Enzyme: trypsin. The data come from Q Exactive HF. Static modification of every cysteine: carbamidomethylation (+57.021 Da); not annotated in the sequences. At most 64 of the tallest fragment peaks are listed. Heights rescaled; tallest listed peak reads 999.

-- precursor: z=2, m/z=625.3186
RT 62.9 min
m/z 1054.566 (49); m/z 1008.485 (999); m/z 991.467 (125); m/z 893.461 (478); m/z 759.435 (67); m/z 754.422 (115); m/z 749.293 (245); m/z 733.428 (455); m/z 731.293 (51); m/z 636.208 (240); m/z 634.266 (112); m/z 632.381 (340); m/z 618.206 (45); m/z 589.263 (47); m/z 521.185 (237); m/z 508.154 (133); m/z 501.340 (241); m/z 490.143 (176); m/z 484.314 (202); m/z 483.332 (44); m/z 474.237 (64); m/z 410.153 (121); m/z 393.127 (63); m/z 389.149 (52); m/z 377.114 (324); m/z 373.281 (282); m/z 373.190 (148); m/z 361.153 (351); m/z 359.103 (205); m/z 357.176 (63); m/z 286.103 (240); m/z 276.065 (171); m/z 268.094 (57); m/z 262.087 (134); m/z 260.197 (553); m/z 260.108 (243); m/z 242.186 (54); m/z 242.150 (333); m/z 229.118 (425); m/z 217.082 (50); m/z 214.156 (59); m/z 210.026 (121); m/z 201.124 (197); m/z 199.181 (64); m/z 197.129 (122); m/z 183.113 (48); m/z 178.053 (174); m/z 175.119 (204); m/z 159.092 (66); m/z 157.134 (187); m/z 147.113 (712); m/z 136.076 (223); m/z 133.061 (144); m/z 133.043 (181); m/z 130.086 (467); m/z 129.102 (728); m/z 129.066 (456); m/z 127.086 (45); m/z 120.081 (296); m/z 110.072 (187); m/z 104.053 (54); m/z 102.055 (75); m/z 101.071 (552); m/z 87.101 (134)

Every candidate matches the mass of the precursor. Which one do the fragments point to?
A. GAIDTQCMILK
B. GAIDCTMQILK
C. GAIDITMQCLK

The peptide is GAIDCTMQILK (B). The matched b and y ions number 8 for A, 12 for B and 7 for C.

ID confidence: 0.99
Labelled peaks: 1008.49 y8; 129.10 y1-H2O; 147.11 y1; 260.20 y2; 101.07 a2; 893.46 y7; 130.09 y1-NH3; 129.07 b2; 733.43 y6; 229.12 internal ID; 361.15 internal TMQ; 632.38 y5; 242.15 b3; 377.11 internal DCT; 373.28 y3; 749.29 b7; 260.11 internal MQ; 501.34 y4; 521.19 internal CTMQ; 359.10 internal DCT-H2O; 484.31 y4-NH3; 201.12 internal ID-CO; 133.04 imm C(cam); 276.07 internal DC; 373.19 internal MQI; 262.09 internal CT; 508.15 internal DCTM; 991.47 y8-NH3; 474.24 internal TMQI; 393.13 internal CTM; 357.18 b4; 214.16 a3; 242.19 y2-H2O; 104.05 imm M; 389.15 internal IDC; 483.33 y4-H2O